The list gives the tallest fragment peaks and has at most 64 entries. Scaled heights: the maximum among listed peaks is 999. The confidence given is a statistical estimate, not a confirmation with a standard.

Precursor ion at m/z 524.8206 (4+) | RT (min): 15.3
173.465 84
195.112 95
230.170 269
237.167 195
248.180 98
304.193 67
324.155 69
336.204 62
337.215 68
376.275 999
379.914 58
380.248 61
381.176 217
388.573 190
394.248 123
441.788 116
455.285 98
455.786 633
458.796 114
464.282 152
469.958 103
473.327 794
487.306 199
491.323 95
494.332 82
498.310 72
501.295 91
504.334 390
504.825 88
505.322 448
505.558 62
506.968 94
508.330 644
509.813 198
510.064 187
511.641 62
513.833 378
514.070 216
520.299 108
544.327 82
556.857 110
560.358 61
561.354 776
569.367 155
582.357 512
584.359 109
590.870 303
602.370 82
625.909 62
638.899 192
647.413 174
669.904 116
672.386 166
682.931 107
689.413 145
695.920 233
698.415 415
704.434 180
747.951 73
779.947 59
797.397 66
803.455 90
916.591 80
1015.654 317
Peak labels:
y1 376.28
y2 473.33
y2++ 237.17
y3 602.37
b4 916.59
b4++ 458.80
b5 1015.65
b5++ 508.33
b6++ 556.86
b8++ 669.90
b9++ 698.42
b10++ 747.95
y3-H2O 584.36
b9-H2O++ 689.41
int(PPE) 324.16
int(PPEG) 381.18
cleaved tag 230.17
Rank 1: (+229.16)-K(+229.16)VETVPPEGVEPK(+229.16)
Probability correct: 0.99
Modified residues: a TMT 6/10/11-plex tag on the N-terminus, a TMT 6/10/11-plex tag on K1 and a TMT 6/10/11-plex tag on K13; Error: +1.7 ppm; Matched intensity: 37%; Bonds covered: 8 of 12; Measured neutral mass: 2095.253 Da

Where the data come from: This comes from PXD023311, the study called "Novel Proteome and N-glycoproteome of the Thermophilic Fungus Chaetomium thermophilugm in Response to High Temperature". The sample was obtained from Thermochaetoides thermophila. Sample details: strain: CGMCC 3.17990; material: mycelium; medium: CCM medium; time: 3 days growth; temperature: 30, 50 and 55 °C mixed in one TMT set; fraction: 14. Digestion enzyme: trypsin. These are HCD spectra acquired on Q Exactive Plus.